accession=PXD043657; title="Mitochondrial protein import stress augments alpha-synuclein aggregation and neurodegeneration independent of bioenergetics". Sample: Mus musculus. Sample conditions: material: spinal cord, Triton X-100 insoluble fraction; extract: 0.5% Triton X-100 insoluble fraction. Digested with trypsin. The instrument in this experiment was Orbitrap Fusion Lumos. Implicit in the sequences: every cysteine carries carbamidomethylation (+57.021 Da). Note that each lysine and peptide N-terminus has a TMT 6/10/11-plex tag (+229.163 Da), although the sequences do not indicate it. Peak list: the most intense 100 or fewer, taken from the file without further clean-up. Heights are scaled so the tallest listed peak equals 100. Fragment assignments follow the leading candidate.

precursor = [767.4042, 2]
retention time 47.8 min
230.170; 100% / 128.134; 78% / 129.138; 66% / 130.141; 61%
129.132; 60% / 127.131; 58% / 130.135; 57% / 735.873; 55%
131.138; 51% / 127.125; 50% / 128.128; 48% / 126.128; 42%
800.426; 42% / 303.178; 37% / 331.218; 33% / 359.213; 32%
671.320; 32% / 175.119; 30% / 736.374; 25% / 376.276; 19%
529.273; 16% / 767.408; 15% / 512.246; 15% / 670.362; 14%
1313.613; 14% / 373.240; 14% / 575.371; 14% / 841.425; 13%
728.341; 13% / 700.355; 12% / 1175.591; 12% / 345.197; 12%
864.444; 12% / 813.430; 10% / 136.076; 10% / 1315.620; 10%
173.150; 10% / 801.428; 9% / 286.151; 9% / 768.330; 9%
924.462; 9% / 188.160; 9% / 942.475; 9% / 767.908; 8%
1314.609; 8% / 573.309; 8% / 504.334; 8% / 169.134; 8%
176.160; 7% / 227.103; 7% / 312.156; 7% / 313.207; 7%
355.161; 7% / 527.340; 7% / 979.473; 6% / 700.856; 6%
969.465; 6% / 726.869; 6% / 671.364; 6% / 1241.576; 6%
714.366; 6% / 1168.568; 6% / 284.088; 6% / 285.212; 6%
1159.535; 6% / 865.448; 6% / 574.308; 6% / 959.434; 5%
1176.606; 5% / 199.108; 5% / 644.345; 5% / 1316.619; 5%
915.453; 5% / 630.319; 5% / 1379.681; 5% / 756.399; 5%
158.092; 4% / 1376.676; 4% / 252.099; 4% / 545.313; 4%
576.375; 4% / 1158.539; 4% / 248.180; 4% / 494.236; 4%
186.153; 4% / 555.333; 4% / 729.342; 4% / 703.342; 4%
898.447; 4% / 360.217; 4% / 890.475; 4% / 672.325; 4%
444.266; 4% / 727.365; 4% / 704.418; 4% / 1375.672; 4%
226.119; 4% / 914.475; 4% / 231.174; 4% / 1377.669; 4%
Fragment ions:
* 376.28 = y_1 +K
* 504.33 = y_2 +Q
* 575.37 = y_3 +A
* 704.42 = y_4 +E
* 864.44 = y_5 +C
* 979.47 = y_6 +D
* 1175.59 = y_8 +PV
* 359.21 = b_1 +E
* 555.33 = b_3 +PV
* 670.36 = b_4 +D
* 959.43 = b_6 +CE
* 1158.54 = b_8 +AQ
* 331.22 = a_1
* 527.34 = a_3
* 767.41 = p 2+
* 230.17 = cleaved tag
* 126.13 = reporter
* 127.13 = reporter
* 127.13 = reporter
* 128.13 = reporter
* 128.13 = reporter
* 129.13 = reporter
* 129.14 = reporter
* 130.14 = reporter
* 130.14 = reporter
* 131.14 = reporter
* 231.17 = cleaved tag iso1
* 360.22 = b_1 iso1
* 576.38 = y_3 iso1
* 671.36 = b_4 iso1
* 767.91 = p 2+ iso1
* 865.45 = y_5 iso1
* 1159.54 = b_8 iso1
Ranking:
#1 EPVDCEAQK (99%)
Monoisotopic mass: 1532.7910 Da; Precursor error: +1.8 ppm; Matched intensity: 58%; Bond coverage: 7 of 8; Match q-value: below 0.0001; Protein: Calsyntenin-3 (Clstn3, Q99JH7); Species: Mus musculus; Observed mass: 1532.794 Da; Residues the ladder does not order: P2-V3
Apparently also in the isolation window: M[Oxidation]NEDGLTPEQR, 2+, precursor 767.87. Ions: y_1 175.12, y_2 303.18, y_4 529.27, y_5 630.32, y_7 800.43, y_8 915.45